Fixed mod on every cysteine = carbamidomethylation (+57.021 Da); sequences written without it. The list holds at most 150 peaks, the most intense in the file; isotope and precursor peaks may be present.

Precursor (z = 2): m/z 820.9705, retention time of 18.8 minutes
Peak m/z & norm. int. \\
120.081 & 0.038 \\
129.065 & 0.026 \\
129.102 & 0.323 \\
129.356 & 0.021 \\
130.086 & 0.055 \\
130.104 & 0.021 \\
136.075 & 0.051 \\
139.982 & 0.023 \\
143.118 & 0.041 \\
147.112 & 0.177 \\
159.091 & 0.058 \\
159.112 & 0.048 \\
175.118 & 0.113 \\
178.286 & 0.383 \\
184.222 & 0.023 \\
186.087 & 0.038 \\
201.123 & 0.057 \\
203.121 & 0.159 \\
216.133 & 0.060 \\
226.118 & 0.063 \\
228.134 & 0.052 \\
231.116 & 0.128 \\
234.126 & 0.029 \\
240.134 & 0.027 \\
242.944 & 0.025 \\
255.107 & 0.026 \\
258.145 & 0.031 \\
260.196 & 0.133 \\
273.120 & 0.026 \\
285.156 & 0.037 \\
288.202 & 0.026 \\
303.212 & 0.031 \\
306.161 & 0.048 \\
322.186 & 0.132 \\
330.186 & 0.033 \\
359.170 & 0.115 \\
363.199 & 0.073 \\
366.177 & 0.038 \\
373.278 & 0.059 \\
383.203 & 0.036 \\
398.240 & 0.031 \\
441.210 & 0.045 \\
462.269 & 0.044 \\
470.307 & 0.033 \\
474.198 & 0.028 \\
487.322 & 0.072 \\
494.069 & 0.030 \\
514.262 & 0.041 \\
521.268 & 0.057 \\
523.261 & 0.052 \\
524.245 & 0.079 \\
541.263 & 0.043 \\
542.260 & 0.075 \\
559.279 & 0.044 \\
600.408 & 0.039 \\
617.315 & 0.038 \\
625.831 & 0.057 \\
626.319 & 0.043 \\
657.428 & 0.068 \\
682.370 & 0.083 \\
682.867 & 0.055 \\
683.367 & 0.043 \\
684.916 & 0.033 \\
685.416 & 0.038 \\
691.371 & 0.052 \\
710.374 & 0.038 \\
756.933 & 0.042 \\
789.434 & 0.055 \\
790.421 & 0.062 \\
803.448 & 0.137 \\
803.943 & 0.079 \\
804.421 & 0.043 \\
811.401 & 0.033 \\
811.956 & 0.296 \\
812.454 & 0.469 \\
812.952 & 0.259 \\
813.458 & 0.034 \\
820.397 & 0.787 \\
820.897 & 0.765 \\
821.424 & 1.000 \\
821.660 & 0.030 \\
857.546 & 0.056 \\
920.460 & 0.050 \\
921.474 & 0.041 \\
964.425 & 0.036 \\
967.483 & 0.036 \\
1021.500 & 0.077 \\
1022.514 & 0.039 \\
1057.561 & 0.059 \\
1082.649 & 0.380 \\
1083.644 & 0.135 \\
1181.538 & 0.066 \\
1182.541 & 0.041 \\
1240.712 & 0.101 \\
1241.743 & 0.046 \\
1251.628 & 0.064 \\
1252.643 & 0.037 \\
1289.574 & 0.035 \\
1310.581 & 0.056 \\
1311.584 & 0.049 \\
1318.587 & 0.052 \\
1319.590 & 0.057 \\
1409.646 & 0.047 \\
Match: QGSKGTPQSLGLNLIK
Estimated confidence: near certain
Modified residues: none
Matched intensity: 41%
Protein's organism: Mus musculus
Neutral mass: 1639.926 Da
Stretches of unproven order: G5-T6, P7-Q8, S9-L10
Fragment annotation: y1-H2O at 129.102; y1-NH3 at 130.086; y1-H2O iso1 at 130.104; y1 at 147.112; b2 at 186.087; internal SL at 201.123; internal SK at 216.133; internal PQ at 226.118; internal LN at 228.134; internal SLG-H2O at 240.134; b3-H2O at 255.107; internal SLG at 258.145; y2 at 260.196; b3 at 273.120; internal GLN at 285.156; y3 at 373.278; b4-H2O at 383.203; internal LGLN at 398.240; b5-NH3 at 441.210; y4 at 487.322; b11++ at 521.268; b6-H2O at 541.263; b6-NH3 at 542.260; b6 at 559.279; y5 at 600.408; b13-H2O++ at 625.831; b13-NH3++ at 626.319; y6 at 657.428; b14-H2O++ at 682.370; b14-H2O++ iso1 at 682.867; b14-H2O++ iso2 at 683.367; y13++ at 684.916; y13++ iso1 at 685.416; b14++ at 691.371; y15++ at 756.933; prec-H2O++ at 811.956; prec-NH3++ at 812.454; prec-NH3++ iso1 at 812.952; prec-NH3++ iso2 at 813.458; y8 at 857.546; b10-NH3 at 967.483; y10 at 1082.649; y10 iso1 at 1083.644; y12 at 1240.712; b13-NH3 at 1251.628; b13-NH3 iso1 at 1252.643
Probable co-eluting peptide: MVVECTMNNVVSTR/2 at m/z 820.38, with y1 at 175.118; b2 at 231.116; b3 at 330.186; y3 at 363.199; y4 at 462.269; y8 at 920.460; y9 at 1021.500; y10 at 1181.538; y11 at 1310.581; y12 at 1409.646

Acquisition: Sample source (organism): Mus musculus. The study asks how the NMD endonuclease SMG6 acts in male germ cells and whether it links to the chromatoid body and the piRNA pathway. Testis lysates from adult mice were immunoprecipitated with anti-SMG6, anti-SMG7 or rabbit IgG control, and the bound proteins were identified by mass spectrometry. Conditions of this sample: material: chromatoid body from testis; genotype: control (Smg6 floxed, Ngn3-Cre negative); extract: DDX4 immunoprecipitation (chromatoid body isolation). The digest was prepared with trypsin. Recorded with HCD fragmentation (instrument: LTQ Orbitrap Elite).